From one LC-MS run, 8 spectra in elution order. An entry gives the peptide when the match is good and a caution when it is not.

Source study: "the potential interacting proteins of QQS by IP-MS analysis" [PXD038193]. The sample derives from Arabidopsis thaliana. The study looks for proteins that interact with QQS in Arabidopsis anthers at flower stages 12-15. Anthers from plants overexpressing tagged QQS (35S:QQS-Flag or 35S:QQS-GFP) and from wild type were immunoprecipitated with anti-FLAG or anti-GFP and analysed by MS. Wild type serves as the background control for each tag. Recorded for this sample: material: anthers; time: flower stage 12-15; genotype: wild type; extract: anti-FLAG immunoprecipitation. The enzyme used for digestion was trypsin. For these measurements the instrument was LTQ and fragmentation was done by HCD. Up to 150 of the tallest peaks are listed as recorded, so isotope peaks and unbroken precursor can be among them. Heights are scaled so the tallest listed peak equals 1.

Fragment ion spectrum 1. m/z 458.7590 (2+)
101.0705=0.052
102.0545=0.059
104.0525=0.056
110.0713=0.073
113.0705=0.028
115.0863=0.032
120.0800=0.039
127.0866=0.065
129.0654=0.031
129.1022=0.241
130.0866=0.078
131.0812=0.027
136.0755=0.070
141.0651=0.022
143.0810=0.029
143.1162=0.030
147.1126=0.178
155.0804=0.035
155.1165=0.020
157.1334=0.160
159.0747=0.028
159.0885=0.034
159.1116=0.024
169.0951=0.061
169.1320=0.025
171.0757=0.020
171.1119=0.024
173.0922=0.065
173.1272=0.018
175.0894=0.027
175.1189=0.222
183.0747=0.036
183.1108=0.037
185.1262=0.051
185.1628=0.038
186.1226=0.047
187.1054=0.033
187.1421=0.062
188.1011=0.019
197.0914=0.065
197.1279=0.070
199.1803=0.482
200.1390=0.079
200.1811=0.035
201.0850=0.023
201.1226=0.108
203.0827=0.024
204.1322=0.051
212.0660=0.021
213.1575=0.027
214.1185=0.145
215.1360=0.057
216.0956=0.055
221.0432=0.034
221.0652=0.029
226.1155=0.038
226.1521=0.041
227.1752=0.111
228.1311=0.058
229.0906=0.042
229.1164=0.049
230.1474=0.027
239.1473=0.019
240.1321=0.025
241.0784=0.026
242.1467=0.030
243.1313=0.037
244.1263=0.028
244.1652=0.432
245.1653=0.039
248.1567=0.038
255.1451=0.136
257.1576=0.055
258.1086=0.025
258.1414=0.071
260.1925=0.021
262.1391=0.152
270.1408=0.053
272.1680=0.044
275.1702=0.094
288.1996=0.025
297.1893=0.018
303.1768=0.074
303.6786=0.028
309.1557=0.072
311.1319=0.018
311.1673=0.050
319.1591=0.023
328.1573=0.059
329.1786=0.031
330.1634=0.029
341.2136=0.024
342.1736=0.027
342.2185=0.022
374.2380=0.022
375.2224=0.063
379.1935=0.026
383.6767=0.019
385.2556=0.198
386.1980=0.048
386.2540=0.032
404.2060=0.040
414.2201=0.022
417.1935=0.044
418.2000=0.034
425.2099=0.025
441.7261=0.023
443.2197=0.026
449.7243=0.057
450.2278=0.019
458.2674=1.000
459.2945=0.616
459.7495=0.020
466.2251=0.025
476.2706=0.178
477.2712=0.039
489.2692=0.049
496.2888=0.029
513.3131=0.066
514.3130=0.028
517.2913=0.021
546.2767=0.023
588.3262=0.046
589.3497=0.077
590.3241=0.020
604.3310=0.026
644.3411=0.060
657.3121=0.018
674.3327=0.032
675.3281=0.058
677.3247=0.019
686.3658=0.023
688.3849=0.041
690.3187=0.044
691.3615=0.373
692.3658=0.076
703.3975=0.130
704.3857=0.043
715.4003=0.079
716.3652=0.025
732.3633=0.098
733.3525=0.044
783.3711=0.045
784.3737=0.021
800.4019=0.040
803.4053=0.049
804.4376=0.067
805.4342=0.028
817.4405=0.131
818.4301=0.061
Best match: VNNITIDK
Chance of being right: 0.99
Theoretical neutral mass: 915.5025 Da
Intensity explained: 16%
Bonds covered: 7 of 7
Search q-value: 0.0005
Neutral mass: 915.503 Da
Residues the ladder does not order: none
Interpreted peaks:
147.11 → y1
262.14 → y2
375.22 → y3
476.27 → y4
589.35 → y5
703.40 → y6
817.44 → y7
214.12 → b2
328.16 → b3
129.10 → y1-H2O
130.09 → y1-NH3
244.13 → y2-H2O
686.37 → y6-NH3
197.09 → b2-NH3
311.13 → b3-NH3
186.12 → a2
477.27 → y4+i

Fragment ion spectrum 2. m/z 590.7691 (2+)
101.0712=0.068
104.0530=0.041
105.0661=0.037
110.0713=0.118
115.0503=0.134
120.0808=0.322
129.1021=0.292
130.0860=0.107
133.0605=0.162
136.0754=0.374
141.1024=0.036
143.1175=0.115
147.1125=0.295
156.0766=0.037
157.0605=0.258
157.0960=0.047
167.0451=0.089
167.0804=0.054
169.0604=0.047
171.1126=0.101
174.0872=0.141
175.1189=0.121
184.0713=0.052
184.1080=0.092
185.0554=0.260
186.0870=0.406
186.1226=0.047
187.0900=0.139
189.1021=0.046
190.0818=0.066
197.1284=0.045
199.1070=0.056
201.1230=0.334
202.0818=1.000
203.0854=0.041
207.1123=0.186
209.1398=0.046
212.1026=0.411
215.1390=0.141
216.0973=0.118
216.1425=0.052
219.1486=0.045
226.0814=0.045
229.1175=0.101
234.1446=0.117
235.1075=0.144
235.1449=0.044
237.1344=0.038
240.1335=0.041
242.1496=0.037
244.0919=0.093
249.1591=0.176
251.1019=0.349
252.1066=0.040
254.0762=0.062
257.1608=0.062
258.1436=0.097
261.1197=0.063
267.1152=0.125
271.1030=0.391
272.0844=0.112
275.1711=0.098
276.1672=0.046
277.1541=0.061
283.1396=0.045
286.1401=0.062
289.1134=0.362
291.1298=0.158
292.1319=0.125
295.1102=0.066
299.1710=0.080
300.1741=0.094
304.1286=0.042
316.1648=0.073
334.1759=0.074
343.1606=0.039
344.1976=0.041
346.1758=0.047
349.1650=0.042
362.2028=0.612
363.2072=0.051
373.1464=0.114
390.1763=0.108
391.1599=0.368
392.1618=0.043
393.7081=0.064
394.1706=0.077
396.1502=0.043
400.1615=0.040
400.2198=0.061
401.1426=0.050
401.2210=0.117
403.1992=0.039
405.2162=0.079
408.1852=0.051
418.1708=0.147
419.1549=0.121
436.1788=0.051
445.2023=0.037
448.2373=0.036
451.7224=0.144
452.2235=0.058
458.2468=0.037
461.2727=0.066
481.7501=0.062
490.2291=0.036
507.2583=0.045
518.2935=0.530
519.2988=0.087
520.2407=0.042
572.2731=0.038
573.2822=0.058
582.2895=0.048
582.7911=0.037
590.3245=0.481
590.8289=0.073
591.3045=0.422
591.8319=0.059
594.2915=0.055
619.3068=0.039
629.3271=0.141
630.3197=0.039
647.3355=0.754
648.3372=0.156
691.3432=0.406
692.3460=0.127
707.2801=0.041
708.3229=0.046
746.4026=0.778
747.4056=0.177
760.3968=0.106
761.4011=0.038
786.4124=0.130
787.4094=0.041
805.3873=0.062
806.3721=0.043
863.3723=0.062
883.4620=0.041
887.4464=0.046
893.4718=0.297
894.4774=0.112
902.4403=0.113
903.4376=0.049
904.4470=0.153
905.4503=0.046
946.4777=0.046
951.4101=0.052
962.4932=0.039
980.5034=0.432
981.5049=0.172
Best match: DYPNPSISC(+57.02)K
Chance of being right: 0.90
Theoretical neutral mass: 1179.5230 Da
Intensity explained: 14%
Bonds covered: 7 of 9
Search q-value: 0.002
Neutral mass: 1179.524 Da
Residues the ladder does not order: D1-Y2, S8-C9
Interpreted peaks:
147.11 → y1
394.17 → y3
507.26 → y4
594.29 → y5
691.34 → y6
346.18 → y6^2
805.39 → y7
403.20 → y7^2
902.44 → y8
451.72 → y8^2
129.10 → y1-H2O
130.09 → y1-NH3
490.23 → y4-NH3
251.10 → a2
136.08 → Imm-Y
252.11 → a2+i
452.22 → y8^2+i
692.35 → y6+i
903.44 → y8+i
Probably mixed in: SNSFVEGVSQK/2 at m/z 591.29, with b2 202.08, y2 275.17, b3 289.11, y3 362.20, b4 436.18, y4 461.27, y5 518.29, y6 647.34, y7 746.40, y8 893.47, y9 980.50

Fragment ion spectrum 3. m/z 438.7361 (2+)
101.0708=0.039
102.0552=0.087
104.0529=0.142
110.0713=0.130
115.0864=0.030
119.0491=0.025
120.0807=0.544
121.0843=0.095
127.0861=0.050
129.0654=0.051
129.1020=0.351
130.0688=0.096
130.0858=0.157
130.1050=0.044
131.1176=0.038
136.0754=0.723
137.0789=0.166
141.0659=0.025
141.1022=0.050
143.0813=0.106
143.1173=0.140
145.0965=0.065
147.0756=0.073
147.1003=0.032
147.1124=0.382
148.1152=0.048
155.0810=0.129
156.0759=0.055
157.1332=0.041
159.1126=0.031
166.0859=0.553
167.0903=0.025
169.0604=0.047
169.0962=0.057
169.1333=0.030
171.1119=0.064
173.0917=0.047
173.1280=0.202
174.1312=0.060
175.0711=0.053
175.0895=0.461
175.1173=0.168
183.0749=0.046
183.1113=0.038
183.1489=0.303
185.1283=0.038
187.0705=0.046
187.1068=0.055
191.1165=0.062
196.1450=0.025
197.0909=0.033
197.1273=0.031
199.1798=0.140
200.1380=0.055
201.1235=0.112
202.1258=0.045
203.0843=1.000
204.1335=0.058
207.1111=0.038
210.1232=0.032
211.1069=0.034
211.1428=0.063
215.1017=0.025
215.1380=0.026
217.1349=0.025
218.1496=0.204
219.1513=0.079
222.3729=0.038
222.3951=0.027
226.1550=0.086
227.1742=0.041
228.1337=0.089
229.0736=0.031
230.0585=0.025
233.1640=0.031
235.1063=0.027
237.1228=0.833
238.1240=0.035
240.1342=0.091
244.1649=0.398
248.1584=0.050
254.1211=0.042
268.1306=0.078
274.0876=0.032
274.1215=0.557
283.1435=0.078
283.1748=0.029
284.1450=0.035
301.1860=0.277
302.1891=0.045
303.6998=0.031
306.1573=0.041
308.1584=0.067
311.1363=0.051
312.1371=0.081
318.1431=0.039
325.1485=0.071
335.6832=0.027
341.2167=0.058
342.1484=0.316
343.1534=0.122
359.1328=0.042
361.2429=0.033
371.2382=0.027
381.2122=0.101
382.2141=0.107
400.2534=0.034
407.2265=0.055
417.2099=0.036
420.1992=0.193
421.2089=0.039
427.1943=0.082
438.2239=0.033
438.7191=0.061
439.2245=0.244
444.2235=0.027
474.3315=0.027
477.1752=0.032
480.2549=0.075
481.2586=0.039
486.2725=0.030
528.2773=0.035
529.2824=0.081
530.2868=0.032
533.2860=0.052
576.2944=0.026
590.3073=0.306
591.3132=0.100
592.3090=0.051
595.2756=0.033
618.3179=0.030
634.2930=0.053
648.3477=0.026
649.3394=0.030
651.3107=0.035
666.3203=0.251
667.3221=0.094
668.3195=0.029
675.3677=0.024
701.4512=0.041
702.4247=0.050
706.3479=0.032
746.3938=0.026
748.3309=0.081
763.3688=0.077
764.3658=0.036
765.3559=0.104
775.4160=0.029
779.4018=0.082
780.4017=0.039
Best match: IGGYDVPR
Chance of being right: 0.45
Other contenders: PIADTFGR [0.05]; something else [0.50]
More than one sequence is compatible with the scan.
Neutral mass: 875.458 Da
Interpreted peaks (top candidate):
175.12 → y1
371.24 → y3
706.35 → y6
763.37 → y7
171.11 → b2
228.13 → b3
210.12 → b3-H2O
143.12 → a2
200.14 → a3
136.08 → Imm-Y
137.08 → Imm-Y+i
764.37 → y7+i

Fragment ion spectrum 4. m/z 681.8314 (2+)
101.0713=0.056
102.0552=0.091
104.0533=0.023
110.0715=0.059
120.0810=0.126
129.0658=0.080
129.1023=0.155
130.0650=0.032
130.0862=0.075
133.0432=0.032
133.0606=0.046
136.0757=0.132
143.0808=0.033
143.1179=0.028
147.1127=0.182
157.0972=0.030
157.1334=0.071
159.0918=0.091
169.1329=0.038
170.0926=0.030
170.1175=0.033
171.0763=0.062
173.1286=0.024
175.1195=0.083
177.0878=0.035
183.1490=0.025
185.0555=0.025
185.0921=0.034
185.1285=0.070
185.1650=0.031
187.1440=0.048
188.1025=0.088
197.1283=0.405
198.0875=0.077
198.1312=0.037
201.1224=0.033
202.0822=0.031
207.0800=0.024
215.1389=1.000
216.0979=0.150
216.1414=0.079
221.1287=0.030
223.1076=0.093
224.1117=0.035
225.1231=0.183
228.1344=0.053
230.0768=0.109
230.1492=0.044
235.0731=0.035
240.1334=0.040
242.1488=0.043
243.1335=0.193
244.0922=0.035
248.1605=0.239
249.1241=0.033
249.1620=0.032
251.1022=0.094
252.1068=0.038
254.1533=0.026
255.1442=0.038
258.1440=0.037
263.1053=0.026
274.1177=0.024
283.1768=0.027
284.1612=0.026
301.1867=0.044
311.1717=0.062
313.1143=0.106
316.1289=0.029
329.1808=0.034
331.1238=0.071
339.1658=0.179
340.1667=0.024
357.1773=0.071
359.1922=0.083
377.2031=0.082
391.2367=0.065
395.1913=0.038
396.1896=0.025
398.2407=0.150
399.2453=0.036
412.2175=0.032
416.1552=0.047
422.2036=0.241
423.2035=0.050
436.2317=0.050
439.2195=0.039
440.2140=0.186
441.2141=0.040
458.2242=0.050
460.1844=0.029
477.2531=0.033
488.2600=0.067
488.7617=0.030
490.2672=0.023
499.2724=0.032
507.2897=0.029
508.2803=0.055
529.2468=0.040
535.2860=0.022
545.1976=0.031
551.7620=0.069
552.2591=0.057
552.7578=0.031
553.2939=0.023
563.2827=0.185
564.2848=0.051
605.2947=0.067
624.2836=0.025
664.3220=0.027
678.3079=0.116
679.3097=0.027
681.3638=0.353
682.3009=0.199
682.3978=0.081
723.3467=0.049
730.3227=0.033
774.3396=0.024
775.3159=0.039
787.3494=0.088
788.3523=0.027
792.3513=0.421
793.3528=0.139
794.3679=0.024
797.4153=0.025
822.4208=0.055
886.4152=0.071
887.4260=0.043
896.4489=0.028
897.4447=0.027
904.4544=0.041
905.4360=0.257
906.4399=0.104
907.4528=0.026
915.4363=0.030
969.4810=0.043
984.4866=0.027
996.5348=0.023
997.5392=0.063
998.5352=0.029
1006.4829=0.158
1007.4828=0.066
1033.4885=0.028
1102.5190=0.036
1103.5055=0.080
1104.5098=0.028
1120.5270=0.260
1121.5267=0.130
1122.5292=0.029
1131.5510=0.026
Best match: EINTLNDWETK
Chance of being right: 0.99
Theoretical neutral mass: 1361.6463 Da
Intensity explained: 53%
Bonds covered: 9 of 10
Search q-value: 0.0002
Protein: Probable steroid-binding protein 3 (MP3, Q9SK39)
Neutral mass: 1361.648 Da
Residues the ladder does not order: E1-I2
Interpreted peaks:
147.11 → y1
248.16 → y2
377.20 → y3
563.28 → y4
678.31 → y5
792.35 → y6
905.44 → y7
1006.48 → y8
1120.53 → y9
243.13 → b2
357.18 → b3
458.22 → b4
129.10 → y1-H2O
130.09 → y1-NH3
230.15 → y2-H2O
359.19 → y3-H2O
774.34 → y6-H2O
1102.52 → y9-H2O
1103.51 → y9-NH3
551.76 → y9-H2O^2
225.12 → b2-H2O
339.17 → b3-H2O
440.21 → b4-H2O
553.29 → b5-H2O
102.06 → a1
215.14 → a2
329.18 → a3
188.10 → int. NT-CO
198.09 → int. NT-H2O
202.08 → int. ND-CO
216.10 → int. NT
228.13 → int. IN
230.08 → int. ND
316.13 → int. WE
416.16 → int. NDW
545.20 → int. NDWE
159.09 → Imm-W
216.14 → a2+i
249.16 → y2+i
340.17 → b3-H2O+i
441.21 → b4-H2O+i
552.26 → y9-H2O^2+i
552.76 → y9-H2O^2+2i
564.28 → y4+i
679.31 → y5+i
793.35 → y6+i
906.44 → y7+i
1007.48 → y8+i
1104.51 → y9-NH3+i
1121.53 → y9+i
1122.53 → y9+2i

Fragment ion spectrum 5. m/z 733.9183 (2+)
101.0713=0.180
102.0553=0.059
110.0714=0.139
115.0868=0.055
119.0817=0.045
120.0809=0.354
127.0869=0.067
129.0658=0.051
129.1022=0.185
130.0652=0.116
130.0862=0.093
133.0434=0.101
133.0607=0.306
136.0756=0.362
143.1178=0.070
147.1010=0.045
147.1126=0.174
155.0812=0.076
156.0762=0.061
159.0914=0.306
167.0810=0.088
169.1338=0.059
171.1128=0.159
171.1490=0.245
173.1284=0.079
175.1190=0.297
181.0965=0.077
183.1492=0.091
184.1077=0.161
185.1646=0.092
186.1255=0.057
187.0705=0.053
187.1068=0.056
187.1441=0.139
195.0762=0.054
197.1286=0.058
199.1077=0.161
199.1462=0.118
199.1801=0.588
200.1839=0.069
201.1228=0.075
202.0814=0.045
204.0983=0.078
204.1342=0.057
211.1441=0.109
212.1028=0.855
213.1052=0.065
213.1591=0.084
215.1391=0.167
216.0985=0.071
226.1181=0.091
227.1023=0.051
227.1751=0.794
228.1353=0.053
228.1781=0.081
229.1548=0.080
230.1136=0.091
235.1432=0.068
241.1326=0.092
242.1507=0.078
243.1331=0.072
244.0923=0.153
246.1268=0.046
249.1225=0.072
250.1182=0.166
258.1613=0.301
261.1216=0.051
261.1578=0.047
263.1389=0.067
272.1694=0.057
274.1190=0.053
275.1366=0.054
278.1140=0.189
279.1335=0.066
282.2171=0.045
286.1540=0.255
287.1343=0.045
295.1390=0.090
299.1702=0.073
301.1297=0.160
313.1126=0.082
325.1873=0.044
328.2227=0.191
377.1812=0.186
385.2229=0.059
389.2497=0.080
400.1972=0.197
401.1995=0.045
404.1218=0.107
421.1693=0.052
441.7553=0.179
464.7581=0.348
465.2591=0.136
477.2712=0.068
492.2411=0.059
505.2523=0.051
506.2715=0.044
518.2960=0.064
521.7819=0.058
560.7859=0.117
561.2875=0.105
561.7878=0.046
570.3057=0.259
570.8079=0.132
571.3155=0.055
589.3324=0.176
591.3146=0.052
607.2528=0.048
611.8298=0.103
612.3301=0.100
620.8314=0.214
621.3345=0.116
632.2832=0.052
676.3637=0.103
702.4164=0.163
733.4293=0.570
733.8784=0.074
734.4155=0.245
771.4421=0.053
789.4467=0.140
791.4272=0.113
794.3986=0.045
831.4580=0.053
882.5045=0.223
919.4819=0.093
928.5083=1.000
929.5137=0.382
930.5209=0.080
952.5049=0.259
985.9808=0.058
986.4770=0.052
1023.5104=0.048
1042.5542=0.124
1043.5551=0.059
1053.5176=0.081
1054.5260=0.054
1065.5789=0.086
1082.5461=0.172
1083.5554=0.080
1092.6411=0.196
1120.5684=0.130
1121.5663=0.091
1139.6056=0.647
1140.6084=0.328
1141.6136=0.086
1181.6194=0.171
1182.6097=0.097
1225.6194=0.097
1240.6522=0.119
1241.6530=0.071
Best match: LLTPNPELAETIR
Chance of being right: 0.99
Theoretical neutral mass: 1465.8140 Da
Intensity explained: 34%
Bonds covered: 10 of 12
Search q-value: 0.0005
Neutral mass: 1465.822 Da
Residues the ladder does not order: T11-I12
Interpreted peaks:
175.12 → y1
389.25 → y3
518.30 → y4
589.33 → y5
702.42 → y6
831.46 → y7
928.51 → y8
464.76 → y8^2
1042.55 → y9
521.78 → y9^2
1139.61 → y10
570.31 → y10^2
1240.65 → y11
620.83 → y11^2
227.18 → b2
328.22 → b3
611.83 → y11-H2O^2
199.18 → a2
102.06 → Imm-E
200.18 → a2+i
228.18 → b2+i
465.26 → y8^2+i
570.81 → y10^2+i
612.33 → y11-H2O^2+i
621.33 → y11^2+i
929.51 → y8+i
930.52 → y8+2i
1043.56 → y9+i
1140.61 → y10+i
1141.61 → y10+2i
1241.65 → y11+i

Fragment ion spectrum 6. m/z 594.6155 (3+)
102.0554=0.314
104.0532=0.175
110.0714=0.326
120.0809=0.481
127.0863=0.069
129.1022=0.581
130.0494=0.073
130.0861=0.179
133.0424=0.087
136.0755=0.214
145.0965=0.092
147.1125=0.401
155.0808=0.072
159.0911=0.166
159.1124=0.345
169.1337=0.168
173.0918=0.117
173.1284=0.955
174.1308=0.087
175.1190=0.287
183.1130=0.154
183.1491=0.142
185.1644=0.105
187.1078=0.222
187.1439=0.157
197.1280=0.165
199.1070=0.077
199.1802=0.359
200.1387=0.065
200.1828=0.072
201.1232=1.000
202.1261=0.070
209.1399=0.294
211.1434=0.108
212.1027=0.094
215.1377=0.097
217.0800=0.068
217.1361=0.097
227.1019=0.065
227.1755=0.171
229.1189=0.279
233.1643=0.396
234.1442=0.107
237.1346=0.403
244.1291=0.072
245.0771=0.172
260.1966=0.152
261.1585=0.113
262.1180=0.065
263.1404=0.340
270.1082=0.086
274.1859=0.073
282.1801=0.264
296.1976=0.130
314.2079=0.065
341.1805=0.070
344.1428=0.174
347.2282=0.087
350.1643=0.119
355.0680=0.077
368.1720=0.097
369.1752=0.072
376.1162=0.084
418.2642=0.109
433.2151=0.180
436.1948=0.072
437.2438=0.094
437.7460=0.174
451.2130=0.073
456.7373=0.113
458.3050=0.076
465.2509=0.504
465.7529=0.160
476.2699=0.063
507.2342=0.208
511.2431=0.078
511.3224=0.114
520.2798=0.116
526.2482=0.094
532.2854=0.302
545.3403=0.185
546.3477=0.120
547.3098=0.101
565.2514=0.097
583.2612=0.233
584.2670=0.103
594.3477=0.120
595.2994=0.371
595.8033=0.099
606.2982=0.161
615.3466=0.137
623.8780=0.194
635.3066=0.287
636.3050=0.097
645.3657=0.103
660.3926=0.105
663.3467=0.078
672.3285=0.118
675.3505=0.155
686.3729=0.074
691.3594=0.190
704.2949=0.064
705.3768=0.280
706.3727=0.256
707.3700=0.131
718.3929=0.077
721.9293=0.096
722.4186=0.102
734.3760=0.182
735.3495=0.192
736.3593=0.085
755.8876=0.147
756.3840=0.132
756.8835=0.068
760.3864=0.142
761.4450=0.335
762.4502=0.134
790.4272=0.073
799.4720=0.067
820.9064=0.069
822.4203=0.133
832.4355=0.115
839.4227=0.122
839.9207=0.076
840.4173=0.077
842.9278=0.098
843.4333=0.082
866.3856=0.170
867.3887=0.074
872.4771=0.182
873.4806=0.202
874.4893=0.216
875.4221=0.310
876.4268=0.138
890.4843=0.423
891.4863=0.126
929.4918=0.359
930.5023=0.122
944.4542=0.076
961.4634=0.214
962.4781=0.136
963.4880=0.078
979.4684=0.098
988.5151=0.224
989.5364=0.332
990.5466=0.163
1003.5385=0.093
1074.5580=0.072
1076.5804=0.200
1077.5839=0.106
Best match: WTSSNQVLMEVAC(+57.02)TR
Chance of being right: 0.90
Theoretical neutral mass: 1780.8236 Da
Intensity explained: 10%
Bonds covered: 8 of 14
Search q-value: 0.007
Protein: Annexin D1 (ANN1, Q9SYT0)
Neutral mass: 1780.825 Da
Residues the ladder does not order: W1-Q6, C13-T14
Interpreted peaks:
175.12 → y1
436.19 → y3
507.23 → y4
606.30 → y5
735.35 → y6
368.17 → y6^2
866.39 → y7
979.47 → y8
704.29 → b6
961.46 → y8-H2O
102.06 → Imm-E
104.05 → Imm-M
133.04 → Imm-C(cam)
159.09 → Imm-W
736.36 → y6+i
867.39 → y7+i

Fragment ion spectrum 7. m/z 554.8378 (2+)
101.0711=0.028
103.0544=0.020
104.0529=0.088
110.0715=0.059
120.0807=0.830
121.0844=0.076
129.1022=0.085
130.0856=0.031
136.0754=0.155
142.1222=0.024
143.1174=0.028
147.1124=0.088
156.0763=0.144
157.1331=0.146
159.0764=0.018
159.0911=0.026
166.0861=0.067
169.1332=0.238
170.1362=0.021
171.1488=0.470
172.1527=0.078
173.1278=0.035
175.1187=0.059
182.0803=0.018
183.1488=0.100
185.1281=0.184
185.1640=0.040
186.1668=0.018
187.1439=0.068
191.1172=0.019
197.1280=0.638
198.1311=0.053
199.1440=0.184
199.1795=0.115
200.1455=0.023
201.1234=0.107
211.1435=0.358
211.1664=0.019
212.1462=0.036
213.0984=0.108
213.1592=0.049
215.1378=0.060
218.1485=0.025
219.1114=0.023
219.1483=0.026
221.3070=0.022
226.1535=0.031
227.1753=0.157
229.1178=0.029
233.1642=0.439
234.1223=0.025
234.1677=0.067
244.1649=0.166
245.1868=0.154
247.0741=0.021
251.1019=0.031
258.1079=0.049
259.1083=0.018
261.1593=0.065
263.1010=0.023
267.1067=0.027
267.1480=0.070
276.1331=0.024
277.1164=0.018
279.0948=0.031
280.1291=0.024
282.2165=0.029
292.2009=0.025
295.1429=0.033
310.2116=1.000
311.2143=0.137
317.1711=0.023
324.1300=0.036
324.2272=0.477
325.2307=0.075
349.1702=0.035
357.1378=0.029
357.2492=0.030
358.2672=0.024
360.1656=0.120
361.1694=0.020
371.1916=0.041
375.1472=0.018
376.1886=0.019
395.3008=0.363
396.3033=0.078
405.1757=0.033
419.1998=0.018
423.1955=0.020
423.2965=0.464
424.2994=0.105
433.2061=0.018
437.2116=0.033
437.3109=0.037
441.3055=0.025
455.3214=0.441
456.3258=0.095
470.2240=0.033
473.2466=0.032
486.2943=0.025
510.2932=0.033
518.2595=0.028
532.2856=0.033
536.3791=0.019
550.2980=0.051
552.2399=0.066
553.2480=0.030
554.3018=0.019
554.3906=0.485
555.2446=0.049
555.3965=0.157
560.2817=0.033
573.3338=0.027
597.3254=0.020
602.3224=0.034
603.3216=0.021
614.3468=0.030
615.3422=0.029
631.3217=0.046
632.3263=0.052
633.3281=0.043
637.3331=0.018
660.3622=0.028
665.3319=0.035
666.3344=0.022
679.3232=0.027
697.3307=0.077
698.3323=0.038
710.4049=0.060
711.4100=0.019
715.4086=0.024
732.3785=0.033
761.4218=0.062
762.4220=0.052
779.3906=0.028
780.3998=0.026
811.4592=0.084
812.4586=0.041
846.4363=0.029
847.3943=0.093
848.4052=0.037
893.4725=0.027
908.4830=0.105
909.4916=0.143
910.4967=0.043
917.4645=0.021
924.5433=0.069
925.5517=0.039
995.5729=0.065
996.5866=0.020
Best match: IALTSLSYLK
Chance of being right: 0.90
Theoretical neutral mass: 1107.6540 Da
Intensity explained: 8%
Bonds covered: 7 of 9
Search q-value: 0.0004
Neutral mass: 1107.661 Da
Residues the ladder does not order: S7-L9
Interpreted peaks:
147.11 → y1
510.29 → y4
710.40 → y6
811.46 → y7
924.54 → y8
995.57 → y9
185.13 → b2
486.29 → b5
129.10 → y1-H2O
130.09 → y1-NH3
157.13 → a2
136.08 → Imm-Y
711.41 → y6+i
812.46 → y7+i
925.55 → y8+i

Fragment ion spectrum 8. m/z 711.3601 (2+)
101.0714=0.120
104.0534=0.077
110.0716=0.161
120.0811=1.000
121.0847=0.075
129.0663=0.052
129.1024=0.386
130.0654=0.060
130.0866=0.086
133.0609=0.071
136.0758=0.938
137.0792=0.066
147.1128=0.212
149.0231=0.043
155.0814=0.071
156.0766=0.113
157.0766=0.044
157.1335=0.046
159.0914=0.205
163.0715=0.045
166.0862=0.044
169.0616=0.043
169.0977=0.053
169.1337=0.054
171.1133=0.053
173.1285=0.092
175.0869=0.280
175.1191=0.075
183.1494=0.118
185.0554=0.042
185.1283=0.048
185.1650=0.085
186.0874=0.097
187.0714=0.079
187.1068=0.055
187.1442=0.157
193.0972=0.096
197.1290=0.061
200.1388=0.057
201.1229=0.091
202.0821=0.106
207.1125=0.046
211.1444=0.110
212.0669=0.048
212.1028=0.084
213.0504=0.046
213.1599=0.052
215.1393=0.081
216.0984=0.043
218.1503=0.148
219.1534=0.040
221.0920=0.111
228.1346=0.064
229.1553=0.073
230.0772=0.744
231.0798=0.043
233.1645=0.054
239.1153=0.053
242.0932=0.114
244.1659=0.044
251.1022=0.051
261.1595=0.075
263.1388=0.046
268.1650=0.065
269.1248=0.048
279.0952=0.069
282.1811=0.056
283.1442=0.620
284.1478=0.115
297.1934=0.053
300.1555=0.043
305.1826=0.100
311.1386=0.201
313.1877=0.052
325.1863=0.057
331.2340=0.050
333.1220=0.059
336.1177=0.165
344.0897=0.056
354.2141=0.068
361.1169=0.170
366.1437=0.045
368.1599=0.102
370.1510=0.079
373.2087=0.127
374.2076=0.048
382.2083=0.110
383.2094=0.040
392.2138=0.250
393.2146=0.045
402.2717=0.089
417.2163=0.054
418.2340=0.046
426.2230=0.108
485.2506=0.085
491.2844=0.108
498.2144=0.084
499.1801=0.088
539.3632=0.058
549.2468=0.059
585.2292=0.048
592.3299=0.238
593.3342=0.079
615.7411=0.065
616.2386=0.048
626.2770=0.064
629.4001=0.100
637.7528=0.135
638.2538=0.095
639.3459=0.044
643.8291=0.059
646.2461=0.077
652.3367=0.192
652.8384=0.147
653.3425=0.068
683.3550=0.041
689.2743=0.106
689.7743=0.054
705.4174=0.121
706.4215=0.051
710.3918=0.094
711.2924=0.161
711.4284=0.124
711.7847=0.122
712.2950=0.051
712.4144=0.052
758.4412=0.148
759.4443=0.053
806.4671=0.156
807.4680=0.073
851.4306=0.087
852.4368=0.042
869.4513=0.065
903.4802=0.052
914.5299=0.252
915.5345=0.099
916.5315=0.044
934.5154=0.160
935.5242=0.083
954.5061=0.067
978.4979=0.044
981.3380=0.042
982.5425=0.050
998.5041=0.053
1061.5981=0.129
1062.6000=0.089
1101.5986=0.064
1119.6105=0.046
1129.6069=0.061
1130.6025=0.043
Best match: DNMFGVEGGIALAK
Chance of being right: 0.99
Theoretical neutral mass: 1420.7021 Da
Intensity explained: 29%
Bonds covered: 9 of 13
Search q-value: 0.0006
Neutral mass: 1420.706 Da
Residues the ladder does not order: D1-N2, G5-V6, G8-I10
Interpreted peaks:
147.11 → y1
218.15 → y2
331.23 → y3
402.27 → y4
629.40 → y7
758.44 → y8
914.53 → y10
1061.60 → y11
230.08 → b2
361.12 → b3
129.10 → y1-H2O
130.09 → y1-NH3
200.14 → y2-H2O
201.12 → y2-NH3
212.07 → b2-H2O
213.05 → b2-NH3
344.09 → b3-NH3
202.08 → a2
333.12 → a3
228.13 → int. GGI
104.05 → Imm-M
120.08 → Imm-F
121.08 → Imm-F+i
219.15 → y2+i
231.08 → b2+i
759.44 → y8+i
915.53 → y10+i
916.53 → y10+2i
1062.60 → y11+i